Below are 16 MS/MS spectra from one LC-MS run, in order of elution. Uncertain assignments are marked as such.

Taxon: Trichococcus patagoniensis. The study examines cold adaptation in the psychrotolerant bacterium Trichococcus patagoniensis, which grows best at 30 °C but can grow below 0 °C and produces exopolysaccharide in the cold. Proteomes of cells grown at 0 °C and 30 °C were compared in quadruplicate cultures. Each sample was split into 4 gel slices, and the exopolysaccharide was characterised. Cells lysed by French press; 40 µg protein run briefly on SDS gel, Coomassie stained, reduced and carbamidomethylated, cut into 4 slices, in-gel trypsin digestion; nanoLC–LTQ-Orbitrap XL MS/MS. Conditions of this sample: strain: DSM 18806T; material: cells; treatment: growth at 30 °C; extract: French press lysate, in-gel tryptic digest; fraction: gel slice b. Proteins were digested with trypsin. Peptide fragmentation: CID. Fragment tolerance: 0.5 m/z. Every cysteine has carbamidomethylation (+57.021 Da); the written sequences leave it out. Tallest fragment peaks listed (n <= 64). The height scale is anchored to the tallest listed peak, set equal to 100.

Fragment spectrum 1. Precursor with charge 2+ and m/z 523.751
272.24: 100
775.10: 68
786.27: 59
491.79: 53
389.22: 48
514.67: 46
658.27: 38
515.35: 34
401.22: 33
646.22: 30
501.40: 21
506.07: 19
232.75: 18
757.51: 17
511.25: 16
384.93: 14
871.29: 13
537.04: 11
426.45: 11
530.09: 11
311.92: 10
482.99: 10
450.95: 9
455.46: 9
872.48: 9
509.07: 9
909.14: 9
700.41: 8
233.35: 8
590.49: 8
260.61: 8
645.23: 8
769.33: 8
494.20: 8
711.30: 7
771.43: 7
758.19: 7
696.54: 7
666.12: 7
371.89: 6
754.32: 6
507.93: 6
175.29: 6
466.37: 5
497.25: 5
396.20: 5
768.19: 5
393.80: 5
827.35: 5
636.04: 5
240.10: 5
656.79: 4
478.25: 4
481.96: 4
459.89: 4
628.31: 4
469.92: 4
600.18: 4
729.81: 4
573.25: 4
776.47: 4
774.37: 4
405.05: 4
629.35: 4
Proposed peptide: M(+15.99)LQQEEPR - 99%
Annotation: y2 = 272.24, b3 = 389.22, y6++ = 393.80, y3 = 401.22, precursor-H2O++ = 514.67, y4 = 530.09, b5-H2O = 628.31, b5 = 646.22, y5 = 658.27, b6-NH3 = 758.19, y6-NH3 = 769.33, b6 = 775.10, y6 = 786.27

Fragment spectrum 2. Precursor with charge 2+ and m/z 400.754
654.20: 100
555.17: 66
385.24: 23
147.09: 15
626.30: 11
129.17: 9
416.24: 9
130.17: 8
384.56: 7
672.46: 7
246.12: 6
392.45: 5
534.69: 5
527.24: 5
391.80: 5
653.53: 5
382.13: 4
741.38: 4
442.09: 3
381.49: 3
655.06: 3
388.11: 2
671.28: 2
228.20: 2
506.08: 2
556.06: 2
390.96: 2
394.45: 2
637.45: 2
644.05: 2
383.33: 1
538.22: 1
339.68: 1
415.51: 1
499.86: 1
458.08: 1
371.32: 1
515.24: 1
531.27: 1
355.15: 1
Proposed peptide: RIDGIVK - 99%
Annotation: a1 or y1-H2O = 129.17, y1 = 147.09, y2-H2O = 228.20, y2 = 246.12, b3 = 385.24, precursor-H2O++ = 391.80, y4 = 416.24, b4 = 442.09, a5 = 527.24, b5 = 555.17, b5 isotope = 556.06, y6-H2O or a6 = 626.30, b6 = 654.20, b6 isotope = 655.06

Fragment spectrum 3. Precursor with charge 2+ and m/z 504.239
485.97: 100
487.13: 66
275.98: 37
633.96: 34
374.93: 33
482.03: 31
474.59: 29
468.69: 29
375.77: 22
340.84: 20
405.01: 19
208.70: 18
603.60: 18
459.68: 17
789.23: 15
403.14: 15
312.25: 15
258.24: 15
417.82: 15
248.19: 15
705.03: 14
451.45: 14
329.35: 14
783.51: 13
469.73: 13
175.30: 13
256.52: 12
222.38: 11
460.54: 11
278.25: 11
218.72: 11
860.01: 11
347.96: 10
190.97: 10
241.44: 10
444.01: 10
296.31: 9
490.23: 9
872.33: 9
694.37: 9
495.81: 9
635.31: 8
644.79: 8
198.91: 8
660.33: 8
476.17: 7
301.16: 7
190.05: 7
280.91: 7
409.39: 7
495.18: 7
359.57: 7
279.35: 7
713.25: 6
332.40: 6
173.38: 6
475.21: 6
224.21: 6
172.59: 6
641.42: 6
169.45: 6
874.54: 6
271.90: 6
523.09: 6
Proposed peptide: FAENQGWR - 90%
Annotation: y1 = 175.30, a2 = 190.97, b3 = 347.96, precursor-H2O++ = 495.18, y5 = 660.33, y6 = 789.23

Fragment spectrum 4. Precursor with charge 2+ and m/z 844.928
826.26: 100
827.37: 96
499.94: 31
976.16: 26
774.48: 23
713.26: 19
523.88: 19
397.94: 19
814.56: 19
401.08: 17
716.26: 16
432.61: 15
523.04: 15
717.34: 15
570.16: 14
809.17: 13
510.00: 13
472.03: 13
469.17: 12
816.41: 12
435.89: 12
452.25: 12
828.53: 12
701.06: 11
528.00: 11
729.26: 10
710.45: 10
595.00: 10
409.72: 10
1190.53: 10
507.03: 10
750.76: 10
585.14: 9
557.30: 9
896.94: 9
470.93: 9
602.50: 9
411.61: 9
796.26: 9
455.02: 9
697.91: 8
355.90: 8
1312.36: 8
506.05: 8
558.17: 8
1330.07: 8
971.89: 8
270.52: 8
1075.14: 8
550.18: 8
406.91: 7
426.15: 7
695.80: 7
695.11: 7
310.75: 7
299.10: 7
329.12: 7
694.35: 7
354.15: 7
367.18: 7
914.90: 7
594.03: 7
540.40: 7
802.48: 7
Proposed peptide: GLVQTDVTTGGSVDSPR - 99%
Annotation: b4 = 397.94, y14++ = 710.45, b7 = 713.26, y8 = 774.48, b8-H2O = 796.26, b8 = 814.56, y16++ = 816.41, y12 = 1190.53

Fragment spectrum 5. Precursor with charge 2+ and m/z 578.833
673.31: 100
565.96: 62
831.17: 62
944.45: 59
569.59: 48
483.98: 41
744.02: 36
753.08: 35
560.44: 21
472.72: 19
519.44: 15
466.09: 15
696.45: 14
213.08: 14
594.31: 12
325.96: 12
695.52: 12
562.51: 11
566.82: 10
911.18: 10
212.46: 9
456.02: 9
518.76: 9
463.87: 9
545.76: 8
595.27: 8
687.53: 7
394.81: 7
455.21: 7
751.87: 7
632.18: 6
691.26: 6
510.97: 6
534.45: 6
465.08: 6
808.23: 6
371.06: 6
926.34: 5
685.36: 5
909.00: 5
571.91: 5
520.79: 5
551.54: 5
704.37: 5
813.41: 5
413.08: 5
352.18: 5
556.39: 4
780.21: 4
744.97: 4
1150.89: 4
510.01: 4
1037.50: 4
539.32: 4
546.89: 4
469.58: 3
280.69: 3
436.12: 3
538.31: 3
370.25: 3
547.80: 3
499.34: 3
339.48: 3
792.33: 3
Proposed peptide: VLLSAPAGSDVK - 90%
Annotation: b2 = 213.08, b3 = 325.96, b4 = 413.08, a5 = 456.02, b5-H2O = 466.09, y10++ = 472.72, b5 = 483.98, precursor-H2O++ = 569.59, y7 = 673.31, b8-H2O = 691.26, y8 = 744.02, y8 isotope = 744.97, y9 = 831.17, b10 = 911.18, y10-H2O = 926.34, y10 = 944.45

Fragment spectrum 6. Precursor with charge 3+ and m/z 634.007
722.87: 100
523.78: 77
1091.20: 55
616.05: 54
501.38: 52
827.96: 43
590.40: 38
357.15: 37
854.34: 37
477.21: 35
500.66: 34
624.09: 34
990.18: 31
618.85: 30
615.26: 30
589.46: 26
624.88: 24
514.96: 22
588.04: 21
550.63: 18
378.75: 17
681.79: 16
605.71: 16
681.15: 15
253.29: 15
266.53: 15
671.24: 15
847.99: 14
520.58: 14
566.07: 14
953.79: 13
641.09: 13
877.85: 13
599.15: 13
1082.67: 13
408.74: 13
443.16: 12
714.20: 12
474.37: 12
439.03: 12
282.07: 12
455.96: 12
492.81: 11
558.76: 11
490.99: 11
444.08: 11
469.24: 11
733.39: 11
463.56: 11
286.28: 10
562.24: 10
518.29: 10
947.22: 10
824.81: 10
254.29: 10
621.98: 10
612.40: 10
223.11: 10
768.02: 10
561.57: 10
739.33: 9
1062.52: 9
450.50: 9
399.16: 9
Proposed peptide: GGHGKLPHYVPADDPLVK - 99%
Annotation: y5++ = 286.28, b9++ = 474.37, y9++ = 477.21, b10-H2O++ or b15+++ = 514.96, b10++ = 523.78, y10++ = 558.76, y17+++ = 615.26, b14++ = 722.87, y7-H2O = 739.33, y15++ = 824.81, b16++ = 827.96, y8 = 854.34, b17++ = 877.85

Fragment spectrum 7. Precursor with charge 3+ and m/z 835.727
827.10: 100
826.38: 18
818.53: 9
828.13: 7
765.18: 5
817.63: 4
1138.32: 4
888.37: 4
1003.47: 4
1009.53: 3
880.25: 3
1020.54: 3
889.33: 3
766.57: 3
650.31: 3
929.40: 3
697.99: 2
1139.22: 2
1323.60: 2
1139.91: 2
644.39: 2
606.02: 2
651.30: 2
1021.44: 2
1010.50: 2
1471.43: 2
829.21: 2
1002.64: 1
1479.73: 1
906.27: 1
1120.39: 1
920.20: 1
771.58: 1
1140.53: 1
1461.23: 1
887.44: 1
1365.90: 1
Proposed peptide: EIEYISYDNKSEPSESTSVATR - 60%
Annotation: y17++ = 929.40

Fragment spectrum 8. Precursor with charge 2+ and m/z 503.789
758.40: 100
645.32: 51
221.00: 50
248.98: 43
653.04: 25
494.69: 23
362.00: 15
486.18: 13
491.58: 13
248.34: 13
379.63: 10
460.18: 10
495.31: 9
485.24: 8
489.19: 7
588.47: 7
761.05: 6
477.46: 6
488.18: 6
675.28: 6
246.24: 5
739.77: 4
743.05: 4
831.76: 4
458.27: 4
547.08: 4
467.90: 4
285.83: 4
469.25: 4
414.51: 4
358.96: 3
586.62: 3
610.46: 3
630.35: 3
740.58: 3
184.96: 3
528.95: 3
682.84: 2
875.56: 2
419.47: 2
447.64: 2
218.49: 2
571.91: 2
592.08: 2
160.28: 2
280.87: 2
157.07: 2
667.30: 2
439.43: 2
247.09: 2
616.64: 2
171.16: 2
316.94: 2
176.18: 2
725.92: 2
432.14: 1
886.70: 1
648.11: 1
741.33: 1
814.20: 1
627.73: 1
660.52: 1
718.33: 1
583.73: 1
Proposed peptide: TFLGQTLAR - 99%
Annotation: a2 = 221.00, y2 = 246.24, b2 = 248.98, b3 = 362.00, y7++ = 379.63, y4 = 460.18, precursor-H2O++ = 494.69, b5 = 547.08, y5 = 588.47, b6-H2O = 630.35, y6 = 645.32, y7 = 758.40

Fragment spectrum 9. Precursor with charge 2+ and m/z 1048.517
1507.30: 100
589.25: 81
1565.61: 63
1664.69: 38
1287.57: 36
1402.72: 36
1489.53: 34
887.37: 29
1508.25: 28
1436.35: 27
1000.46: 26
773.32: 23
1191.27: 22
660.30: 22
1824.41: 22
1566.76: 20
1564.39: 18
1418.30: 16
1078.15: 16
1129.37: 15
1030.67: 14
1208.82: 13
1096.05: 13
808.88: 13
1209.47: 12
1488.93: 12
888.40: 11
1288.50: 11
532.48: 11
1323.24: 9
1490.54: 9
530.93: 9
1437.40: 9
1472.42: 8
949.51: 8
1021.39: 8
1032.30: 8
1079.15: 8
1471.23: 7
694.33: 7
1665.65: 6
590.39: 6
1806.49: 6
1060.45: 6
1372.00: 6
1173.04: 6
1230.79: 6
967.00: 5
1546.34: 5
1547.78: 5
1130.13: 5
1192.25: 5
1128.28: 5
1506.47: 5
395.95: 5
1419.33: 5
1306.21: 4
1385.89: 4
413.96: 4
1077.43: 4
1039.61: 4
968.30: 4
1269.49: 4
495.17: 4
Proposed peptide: GSSTVVYDGTEINLAGPYPR - 99%
Annotation: b5-H2O = 413.96, b6 = 530.93, y5 = 589.25, y5 isotope = 590.39, y6 = 660.30, b7 = 694.33, y7 = 773.32, y8 = 887.37, y8 isotope = 888.40, y9 = 1000.46, precursor-H2O++ = 1039.61, b11-H2O = 1078.15, b11-H2O isotope = 1079.15, y10 = 1129.37, b12-H2O = 1191.27, b12-H2O isotope = 1192.25, b12 = 1209.47, y12-H2O = 1269.49, y12 = 1287.57, y12 isotope = 1288.50, b13 = 1323.24, y13 = 1402.72, b14 = 1436.35, b14 isotope = 1437.40, b15-H2O = 1489.53, b16 = 1564.39, y14 = 1565.61, y14 isotope = 1566.76, y15 = 1664.69, y15 isotope = 1665.65

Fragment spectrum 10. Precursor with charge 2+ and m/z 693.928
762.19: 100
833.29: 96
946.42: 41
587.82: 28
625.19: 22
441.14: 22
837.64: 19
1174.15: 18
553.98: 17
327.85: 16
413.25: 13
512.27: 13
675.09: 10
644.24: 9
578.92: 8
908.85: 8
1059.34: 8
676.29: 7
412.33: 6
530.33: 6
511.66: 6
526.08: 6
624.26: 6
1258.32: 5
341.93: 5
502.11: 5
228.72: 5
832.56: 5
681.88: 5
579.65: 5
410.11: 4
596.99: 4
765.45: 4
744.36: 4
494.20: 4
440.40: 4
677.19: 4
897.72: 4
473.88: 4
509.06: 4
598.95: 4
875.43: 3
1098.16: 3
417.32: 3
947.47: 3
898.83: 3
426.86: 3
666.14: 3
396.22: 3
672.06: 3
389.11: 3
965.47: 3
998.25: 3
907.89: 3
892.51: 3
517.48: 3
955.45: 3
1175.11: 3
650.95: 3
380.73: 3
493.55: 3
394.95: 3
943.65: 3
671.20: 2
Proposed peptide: VIDLLAPYLKGGK - 99%
Annotation: b3 = 327.85, y4 = 389.11, a4 = 413.25, b4 = 441.14, y5 = 502.11, a5 = 526.08, b5 = 553.98, y11-H2O++ = 578.92, y11++ = 587.82, b6 = 625.19, y12++ = 644.24, y7 = 762.19, y8 = 833.29, y9 = 946.42, y9 isotope = 947.47, b9 = 998.25, y10 = 1059.34

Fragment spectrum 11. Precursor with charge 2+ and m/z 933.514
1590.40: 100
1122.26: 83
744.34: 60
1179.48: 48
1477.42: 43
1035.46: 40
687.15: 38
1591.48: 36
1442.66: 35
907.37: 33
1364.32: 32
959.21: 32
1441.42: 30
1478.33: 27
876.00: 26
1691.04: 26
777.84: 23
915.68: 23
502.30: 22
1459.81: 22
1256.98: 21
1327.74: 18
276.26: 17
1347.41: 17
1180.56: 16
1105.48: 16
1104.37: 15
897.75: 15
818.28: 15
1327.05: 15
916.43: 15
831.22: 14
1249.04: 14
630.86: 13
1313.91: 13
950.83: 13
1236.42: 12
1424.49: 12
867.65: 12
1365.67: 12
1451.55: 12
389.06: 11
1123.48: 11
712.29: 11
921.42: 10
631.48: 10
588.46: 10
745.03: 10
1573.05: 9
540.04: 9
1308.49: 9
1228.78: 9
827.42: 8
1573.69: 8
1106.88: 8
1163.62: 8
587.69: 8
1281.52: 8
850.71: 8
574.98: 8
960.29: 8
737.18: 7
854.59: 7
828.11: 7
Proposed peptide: IVVLDFGSQYNQLITR - 99%
Annotation: y3 = 389.06, y4 = 502.30, b5 = 540.04, b6 = 687.15, y12-H2O++ = 712.29, y6 or b7 = 744.34, y13++ = 777.84, y14++ = 827.42, b8 = 831.22, y7 = 907.37, b9 = 959.21, b9 isotope = 960.29, y8 = 1035.46, b10-H2O or y9-H2O = 1104.37, y9 = 1122.26, y10 = 1179.48, y10 isotope = 1180.56, b11 = 1236.42, y11-H2O = 1308.49, b12-NH3 = 1347.41, b12 = 1364.32, y12-NH3 = 1424.49, y12 = 1441.42, b13 = 1477.42, b13 isotope = 1478.33, b14-NH3 = 1573.69, b14 = 1590.40, b14 isotope = 1591.48

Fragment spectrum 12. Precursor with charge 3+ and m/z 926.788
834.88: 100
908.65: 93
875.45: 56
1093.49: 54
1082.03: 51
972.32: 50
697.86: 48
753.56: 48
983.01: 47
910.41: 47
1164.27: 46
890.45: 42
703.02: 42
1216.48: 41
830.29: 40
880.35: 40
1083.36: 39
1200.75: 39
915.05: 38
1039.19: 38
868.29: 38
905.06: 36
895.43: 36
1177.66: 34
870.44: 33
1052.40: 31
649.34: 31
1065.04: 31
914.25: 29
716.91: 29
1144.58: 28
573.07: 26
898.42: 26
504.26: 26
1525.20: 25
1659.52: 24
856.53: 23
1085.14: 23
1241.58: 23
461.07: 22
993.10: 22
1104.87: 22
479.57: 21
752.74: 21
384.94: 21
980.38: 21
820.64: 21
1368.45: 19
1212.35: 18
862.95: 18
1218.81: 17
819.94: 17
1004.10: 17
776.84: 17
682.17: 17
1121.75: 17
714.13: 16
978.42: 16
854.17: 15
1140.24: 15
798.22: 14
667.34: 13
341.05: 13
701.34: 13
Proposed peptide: KALEEAGVPTISVEDVTGFPEMMDGR - 90%
Annotation: y4-NH3 = 461.07, b7-NH3 = 682.17, b8 = 798.22, b16++ = 819.94, y7 or y15++ = 834.88, b17++ = 870.44, b9 = 895.43, b19++ = 972.32, b10-H2O = 978.42, y9 = 1039.19, y21++ = 1104.87, y10 = 1140.24, b23++ = 1216.48

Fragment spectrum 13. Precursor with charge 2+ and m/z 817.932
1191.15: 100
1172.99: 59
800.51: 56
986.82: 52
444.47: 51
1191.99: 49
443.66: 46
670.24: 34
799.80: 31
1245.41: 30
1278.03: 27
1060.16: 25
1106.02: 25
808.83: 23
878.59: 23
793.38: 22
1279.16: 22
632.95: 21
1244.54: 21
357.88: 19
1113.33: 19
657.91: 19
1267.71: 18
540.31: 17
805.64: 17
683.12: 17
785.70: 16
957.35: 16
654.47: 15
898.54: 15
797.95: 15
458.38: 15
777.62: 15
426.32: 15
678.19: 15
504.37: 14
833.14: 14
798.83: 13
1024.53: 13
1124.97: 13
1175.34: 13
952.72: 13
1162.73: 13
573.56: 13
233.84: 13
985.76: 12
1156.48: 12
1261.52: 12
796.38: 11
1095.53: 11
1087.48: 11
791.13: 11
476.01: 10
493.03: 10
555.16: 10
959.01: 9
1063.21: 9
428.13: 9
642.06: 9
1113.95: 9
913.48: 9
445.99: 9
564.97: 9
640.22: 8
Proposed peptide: MTSAMQSLDLLSPLK - 99%
Annotation: y4 = 444.47, b6-NH3 = 632.95, y6 = 670.24, precursor-H2O++ = 808.83, b8-NH3 = 833.14, y8 = 898.54, y10-H2O = 1095.53, y10 = 1113.33, b11 = 1191.15, b11 isotope = 1191.99, y11 = 1244.54, b12-NH3 = 1261.52

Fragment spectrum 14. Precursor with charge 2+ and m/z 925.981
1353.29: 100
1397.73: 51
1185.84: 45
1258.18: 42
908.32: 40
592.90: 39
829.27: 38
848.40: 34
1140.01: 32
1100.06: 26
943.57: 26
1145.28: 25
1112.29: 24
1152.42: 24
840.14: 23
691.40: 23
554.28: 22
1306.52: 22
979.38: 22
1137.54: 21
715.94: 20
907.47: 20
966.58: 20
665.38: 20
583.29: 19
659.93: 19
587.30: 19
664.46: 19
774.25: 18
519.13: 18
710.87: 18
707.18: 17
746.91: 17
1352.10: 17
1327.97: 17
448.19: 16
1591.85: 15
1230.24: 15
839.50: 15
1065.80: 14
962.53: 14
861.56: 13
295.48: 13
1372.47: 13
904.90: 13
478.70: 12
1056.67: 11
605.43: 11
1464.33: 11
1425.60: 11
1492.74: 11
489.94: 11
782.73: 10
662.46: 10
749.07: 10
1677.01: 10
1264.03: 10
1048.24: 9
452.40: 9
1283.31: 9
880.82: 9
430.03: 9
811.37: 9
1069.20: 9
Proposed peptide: CDFLYEAAVAGGVPILR - 90%
Annotation: b9 = 1069.20, b10 = 1140.01, y12 = 1152.42, b13 = 1353.29

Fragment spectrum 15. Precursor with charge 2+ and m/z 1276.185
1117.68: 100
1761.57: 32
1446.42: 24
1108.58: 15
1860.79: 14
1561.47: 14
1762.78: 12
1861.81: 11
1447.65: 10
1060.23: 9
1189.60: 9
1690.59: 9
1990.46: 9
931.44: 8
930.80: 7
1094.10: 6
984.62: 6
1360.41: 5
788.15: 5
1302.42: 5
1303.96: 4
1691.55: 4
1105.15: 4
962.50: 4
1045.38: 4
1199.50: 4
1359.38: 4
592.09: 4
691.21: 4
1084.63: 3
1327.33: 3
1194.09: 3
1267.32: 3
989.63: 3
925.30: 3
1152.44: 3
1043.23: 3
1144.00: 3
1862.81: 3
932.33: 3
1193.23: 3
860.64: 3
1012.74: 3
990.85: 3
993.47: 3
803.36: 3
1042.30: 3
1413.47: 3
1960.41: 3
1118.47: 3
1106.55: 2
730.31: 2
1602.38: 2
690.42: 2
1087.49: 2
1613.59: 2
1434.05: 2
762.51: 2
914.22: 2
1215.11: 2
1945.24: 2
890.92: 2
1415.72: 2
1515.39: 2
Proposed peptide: AFVPLYVAEDSGIEEKIETIVTK - 99%
Annotation: b6 = 691.21, y7 = 803.36, y8-NH3 = 914.22, y17++ = 930.80, y8 or b17++ = 931.44, y9-H2O = 1042.30, y9-NH3 = 1043.23, y9 = 1060.23, b10 = 1105.15, y20-H2O++ = 1108.58, y20++ = 1117.68, y10 = 1189.60, y11 = 1302.42, y12 = 1359.38, y13 = 1446.42, y14 = 1561.47, b15-H2O = 1602.38, y15 = 1690.59, y15 isotope = 1691.55, y16 = 1761.57, y17 = 1860.79, y17 isotope = 1861.81

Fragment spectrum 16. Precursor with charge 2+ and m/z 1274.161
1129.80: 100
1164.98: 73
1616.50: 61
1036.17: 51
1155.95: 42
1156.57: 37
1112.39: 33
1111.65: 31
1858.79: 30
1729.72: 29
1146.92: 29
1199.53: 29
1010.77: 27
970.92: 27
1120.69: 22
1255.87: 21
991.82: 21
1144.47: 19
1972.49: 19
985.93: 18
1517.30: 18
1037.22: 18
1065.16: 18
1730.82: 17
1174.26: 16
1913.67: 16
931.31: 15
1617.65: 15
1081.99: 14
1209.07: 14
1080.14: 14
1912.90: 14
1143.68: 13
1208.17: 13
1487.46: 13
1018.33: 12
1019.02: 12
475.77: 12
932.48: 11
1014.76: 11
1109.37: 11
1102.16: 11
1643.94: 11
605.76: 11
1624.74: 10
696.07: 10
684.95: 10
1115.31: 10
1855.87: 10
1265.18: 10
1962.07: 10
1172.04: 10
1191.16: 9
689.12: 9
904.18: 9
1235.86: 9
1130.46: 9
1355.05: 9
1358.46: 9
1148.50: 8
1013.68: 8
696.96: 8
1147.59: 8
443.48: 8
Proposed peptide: ISTFSVGPDRNQTNVLENVWASI - 90%
Annotation: y4 = 475.77, y6 = 689.12, b9 = 904.18, y8 = 931.31, y8 isotope = 932.48, b19++ = 1036.17, b20++ = 1129.80, y10 = 1144.47, b21++ or y21-H2O++ = 1164.98, b11 = 1174.26, precursor-H2O++ = 1265.18, y13 = 1487.46, b14 = 1517.30, b15 = 1616.50, b15 isotope = 1617.65, b16 = 1729.72, b16 isotope = 1730.82, y16 = 1855.87, b17 = 1858.79, y17 = 1912.90